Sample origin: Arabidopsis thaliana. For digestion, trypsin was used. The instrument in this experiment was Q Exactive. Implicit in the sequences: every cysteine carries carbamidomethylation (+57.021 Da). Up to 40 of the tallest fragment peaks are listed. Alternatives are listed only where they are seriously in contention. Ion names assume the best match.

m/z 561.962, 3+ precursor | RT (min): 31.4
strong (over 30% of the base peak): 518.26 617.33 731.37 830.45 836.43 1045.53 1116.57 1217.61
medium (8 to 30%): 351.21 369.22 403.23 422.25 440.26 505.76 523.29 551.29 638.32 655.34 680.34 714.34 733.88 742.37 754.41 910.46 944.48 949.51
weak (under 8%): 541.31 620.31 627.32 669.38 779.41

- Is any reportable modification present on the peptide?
  Negative.

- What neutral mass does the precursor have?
  Neutral mass = 3 × (m/z − 1.00728) = 1682.864 Da.

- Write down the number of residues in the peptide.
  16 amino acid residues.

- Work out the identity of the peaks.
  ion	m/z
y3	403.23
y4	518.26
y5	617.33
y6	731.37
y7	830.45
y8	944.48
y9	1045.53
y10	1116.57
y11	1217.61
y6-NH3	714.34
y14-H2O(2+)	733.88
b9-H2O	836.43

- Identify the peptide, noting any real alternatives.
  AQPGLTATNVNVDEVR (99%)

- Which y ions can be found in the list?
  y3, y4, y5, y6, y7, y8, y9, y10 and y11.

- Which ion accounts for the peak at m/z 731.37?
  The ion observed at m/z 731.37 is y6. It represents the last 6 residues (NVDEVR), charge 1+.